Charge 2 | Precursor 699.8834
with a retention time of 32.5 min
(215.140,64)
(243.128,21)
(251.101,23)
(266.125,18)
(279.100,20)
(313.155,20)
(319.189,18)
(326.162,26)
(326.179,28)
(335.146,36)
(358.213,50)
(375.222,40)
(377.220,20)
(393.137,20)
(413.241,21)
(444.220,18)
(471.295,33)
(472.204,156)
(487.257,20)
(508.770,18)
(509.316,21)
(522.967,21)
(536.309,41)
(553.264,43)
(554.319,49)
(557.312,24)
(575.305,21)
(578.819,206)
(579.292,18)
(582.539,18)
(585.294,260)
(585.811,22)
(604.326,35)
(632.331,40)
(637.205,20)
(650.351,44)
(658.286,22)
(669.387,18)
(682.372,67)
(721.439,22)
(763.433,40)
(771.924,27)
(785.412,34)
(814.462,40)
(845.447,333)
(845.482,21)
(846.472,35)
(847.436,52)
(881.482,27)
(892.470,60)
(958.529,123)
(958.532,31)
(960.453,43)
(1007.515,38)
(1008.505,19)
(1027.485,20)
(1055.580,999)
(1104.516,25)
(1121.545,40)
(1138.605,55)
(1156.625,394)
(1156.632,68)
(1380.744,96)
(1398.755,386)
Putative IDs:
1. EITPLFLIHC(cam)R | 99%
Modifications: carbamidomethylation on C10
Chemical formula: C64H103N17O16S
Precursor mass error: +2.4 ppm
Backbone bonds with an ion: 7 of 10
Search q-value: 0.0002
Precursor neutral mass: 1397.752 Da
Residues the ladder does not order: E1-I2, F6-L7, C10-R11
Peak assignments: 335.146 is y2, 472.204 is y3, 585.294 is y4, 845.447 is y6, 958.529 is y7, 1055.580 is y8, 1156.632 is y9, 578.819 is y9^2, 554.319 is b5, 814.462 is b7, 1138.605 is y9-18, 536.309 is b5-18, 215.140 is a2, 1398.755 is p, 358.213 is int(PLF), 471.295 is int(PLFL), 721.439 is int(PLFLIH)

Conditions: Sample source (organism): Mus musculus. Experimental condition: material: bone marrow myeloma cells; treatment: immunoprecipitation with anti-YBX1 antibody; extract: YBX1 immunoprecipitate, in-gel trypsin digest. Enzyme: trypsin. Measured on Q Exactive HF (CID).